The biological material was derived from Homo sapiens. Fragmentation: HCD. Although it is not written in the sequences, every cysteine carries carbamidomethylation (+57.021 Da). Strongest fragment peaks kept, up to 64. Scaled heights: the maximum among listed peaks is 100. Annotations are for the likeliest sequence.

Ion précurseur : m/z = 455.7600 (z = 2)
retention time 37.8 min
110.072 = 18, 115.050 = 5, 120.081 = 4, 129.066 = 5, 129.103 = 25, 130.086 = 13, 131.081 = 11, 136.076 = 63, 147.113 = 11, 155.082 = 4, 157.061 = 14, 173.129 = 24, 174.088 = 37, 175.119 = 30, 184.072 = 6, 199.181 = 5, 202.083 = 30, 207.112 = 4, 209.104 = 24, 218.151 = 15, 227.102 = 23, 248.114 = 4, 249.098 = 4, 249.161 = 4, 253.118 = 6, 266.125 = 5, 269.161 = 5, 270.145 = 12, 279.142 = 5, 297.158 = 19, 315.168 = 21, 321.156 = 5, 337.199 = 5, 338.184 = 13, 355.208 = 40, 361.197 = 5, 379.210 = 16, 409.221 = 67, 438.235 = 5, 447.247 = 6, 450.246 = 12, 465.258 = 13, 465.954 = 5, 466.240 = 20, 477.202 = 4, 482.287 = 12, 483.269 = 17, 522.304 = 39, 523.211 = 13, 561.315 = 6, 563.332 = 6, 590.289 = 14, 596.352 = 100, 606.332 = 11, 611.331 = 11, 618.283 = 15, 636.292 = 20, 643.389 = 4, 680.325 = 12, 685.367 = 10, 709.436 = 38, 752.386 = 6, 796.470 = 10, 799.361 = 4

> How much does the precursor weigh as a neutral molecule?
909.505 Da, obtained as 2 × (m/z − 1.00728).

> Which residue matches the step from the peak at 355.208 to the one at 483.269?
Measured gap 128.061 versus residue mass 128.059: a match to glutamine (Q).

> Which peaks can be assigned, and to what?
147.113 is y1 +K, 218.151 is y2 +A, 355.208 is y3 +H, 483.269 is y4 +Q, 596.352 is y5 +L, 709.436 is y6 +I, 796.470 is y7 +S, 202.083 is b2 +NS, 315.168 is b3 +I, 129.103 is y1-H2O, 130.086 is y1-NH3, 337.199 is y3-H2O, 338.184 is y3-NH3, 465.258 is y4-H2O, 466.240 is y4-NH3, 184.072 is b2-H2O, 297.158 is b3-H2O, 174.088 is a2, 447.247 is parent-NH3^2, 209.104 is HA internal, 266.125 is QH internal, 379.210 is LQH internal, 450.246 is LQHA internal, 110.072 is imm. H

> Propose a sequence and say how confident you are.
NSILQHAK
Confidence: 99%